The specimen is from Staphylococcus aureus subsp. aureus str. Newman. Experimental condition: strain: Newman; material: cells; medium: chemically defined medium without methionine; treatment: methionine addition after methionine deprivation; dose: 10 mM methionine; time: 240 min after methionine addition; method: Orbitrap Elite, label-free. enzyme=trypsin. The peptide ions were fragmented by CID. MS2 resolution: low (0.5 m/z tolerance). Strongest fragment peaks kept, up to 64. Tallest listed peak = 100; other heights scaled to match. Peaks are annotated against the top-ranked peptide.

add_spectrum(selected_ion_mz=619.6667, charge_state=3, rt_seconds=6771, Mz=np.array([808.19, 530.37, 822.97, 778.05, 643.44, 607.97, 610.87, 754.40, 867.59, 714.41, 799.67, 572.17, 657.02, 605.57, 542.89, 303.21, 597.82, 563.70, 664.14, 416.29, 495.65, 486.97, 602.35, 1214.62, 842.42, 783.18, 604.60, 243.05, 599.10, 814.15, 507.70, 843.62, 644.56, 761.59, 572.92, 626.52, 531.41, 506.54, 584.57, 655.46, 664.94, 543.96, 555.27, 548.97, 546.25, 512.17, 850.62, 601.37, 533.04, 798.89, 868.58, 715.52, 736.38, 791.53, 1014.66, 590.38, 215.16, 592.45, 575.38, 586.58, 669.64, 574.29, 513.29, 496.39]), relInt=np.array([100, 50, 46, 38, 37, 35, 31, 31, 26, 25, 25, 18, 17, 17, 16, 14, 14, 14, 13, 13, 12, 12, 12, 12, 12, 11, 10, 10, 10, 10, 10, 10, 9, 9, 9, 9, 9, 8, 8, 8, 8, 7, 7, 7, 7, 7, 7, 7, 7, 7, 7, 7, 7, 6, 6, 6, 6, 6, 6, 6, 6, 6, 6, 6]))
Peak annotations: y2 = 303.21; y3 = 416.29; y4 = 530.37; y5 = 643.44; y6 = 714.41; y8^2+ = 495.65; y14^2+ = 808.19; b2 = 243.05; b7 = 754.40; b8 = 867.59; b9 = 1014.66; b9^2+ = 507.70; b10^2+ = 572.17; b11 = 1214.62; b11^2+ = 607.97; b14^2+ = 778.05; b15^2+ = 842.42; y8-H2O^2+ = 486.97; b7-H2O = 736.38; b11-H2O^2+ = 599.10; a2 = 215.16; b6 or b12-H2O^2+ = 655.46; y4 M+1 = 531.41; y5 M+1 = 644.56; y6 M+1 = 715.52; b8 M+1 = 868.58
Assignment: IEPNNSVLFEAINLQR (confident)
Modified residues: none | Chemical formula: C82H133N23O26 | Theoretical neutral mass: 1855.9792 Da | Error: -0.5 ppm | Explained intensity: 56% | Bonds covered: 10 of 15 | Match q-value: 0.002 | Source protein: Large ribosomal subunit protein uL4 (rplD, A6QJ91) | Residues: 26-41 | Neutral mass: 1855.978 Da | Peptide ends: one end was not made by the enzyme | Residues whose order the peaks leave open: I1-E2, P3-V7